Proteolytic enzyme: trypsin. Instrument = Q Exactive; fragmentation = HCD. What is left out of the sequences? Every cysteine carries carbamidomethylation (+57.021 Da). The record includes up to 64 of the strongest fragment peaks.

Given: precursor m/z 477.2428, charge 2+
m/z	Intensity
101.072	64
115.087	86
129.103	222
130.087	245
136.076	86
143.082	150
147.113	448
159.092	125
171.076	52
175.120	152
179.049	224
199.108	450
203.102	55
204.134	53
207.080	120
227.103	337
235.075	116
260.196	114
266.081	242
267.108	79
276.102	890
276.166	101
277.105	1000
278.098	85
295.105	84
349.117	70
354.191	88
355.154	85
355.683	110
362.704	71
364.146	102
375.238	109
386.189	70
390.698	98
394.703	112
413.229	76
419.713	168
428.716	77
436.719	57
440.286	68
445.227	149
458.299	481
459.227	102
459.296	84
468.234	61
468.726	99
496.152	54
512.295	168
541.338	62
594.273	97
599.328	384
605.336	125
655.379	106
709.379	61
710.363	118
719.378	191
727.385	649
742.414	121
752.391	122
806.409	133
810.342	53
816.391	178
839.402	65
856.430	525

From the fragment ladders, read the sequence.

Given a precursor m/z of 477.2428 and a charge of 2+, the neutral mass equals 952.471 Da.

y series, C-terminal residue first, counted from water plus a proton (19.018):
y1 175.120: +156.102 = R
y2 276.166: +101.046 = T
y3 375.238: +99.072 = V
y4 512.295: +137.057 = H
y5 599.328: +87.033 = S
y6 727.385: +128.057 = Q
y7 856.430: +129.045 = E
Last y ion to MH+: 97.05 = P

Peptide match PEQSHVTR; calc. mass 952.473 Da.

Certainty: 99%
Fragment annotation:
ion	m/z
y1	175.120
y2	276.166
y3	375.238
y4	512.295
y5	599.328
y6	727.385
y7	856.430
y7(2+)	428.716
b2	227.103
y6-H2O	709.379
y6-NH3	710.363
y6-NH3(2+)	355.683
y7-NH3	839.402
y7-H2O(2+)	419.713
a2	199.108
precursor-NH3(2+)	468.726
imm(Q)	101.072